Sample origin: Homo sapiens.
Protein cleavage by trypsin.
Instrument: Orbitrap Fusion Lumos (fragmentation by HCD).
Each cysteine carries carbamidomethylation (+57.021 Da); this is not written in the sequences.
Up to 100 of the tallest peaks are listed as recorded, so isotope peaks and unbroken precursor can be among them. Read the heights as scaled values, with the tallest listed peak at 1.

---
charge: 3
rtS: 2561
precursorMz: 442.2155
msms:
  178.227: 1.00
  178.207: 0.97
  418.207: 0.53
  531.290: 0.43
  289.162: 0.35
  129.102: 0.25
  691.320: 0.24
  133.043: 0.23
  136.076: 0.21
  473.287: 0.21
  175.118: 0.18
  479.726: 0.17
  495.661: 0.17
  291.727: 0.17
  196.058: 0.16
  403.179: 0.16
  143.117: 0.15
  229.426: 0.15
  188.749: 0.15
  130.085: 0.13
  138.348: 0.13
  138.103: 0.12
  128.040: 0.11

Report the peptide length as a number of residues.
It has 9 residues.

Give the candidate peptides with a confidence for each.
EYVK(+114.04)CLENR
Certainty: 99%

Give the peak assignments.
418.207 = y3, 531.290 = y4, 289.162 = y2, 691.320 = y5, 133.043 = imm(C(cam)), 136.076 = imm(Y), 175.118 = y1

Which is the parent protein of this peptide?
Cyclic AMP-responsive element-binding protein 1 (CREB1, P16220), residues 292 to 300; number of other genes with the same peptide: 2.

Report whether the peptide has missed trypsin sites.
There are none.

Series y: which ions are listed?
y1, y2, y3, y4 and y5.

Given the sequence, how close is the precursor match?
That is an error of +0.4 ppm, since the calculated m/z is 442.2153.